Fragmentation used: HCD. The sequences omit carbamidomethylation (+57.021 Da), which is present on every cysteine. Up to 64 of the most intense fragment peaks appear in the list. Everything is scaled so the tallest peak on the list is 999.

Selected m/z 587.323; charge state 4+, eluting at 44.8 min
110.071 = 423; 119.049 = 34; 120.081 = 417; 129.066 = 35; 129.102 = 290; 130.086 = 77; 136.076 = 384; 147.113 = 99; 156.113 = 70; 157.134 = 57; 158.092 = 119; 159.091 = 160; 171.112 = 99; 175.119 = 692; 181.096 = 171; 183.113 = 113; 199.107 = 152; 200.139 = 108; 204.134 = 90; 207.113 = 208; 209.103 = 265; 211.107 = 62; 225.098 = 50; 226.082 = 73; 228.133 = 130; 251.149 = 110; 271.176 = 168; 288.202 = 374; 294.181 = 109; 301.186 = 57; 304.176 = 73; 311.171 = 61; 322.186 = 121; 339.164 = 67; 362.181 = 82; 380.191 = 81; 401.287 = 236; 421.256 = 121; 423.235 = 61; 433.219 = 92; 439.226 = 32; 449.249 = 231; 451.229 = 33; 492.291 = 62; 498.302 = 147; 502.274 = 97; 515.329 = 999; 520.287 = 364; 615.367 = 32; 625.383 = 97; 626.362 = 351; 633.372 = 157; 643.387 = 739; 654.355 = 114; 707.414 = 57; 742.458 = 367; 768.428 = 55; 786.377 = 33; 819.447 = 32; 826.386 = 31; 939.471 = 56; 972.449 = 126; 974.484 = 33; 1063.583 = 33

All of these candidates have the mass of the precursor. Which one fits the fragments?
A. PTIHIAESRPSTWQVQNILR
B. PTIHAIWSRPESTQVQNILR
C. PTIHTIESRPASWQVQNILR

Best fit: B
Looking at matched b and y ions, we get 9 for A, 11 for B and 8 for C.

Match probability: 0.99
Peak labels:
- imm(H), 110.071
- y1-NH3, 158.092
- imm(W), 159.091
- a2, 171.112
- y1, 175.119
- b2-H2O, 181.096
- b2, 199.107
- int QV-CO, 200.139
- int HA, 209.103
- int QV, 228.133
- int IH, 251.149
- y2-NH3, 271.176
- y2, 288.202
- b3-H2O, 294.181
- int IHA, 322.186
- y3, 401.287
- a4, 421.256
- int TIHA, 423.235
- b4, 449.249
- a5, 492.291
- y4-NH3, 498.302
- b5-H2O, 502.274
- y4, 515.329
- b5, 520.287
- y5-NH3, 626.362
- b6, 633.372
- y5, 643.387
- y6, 742.458
- b7, 819.447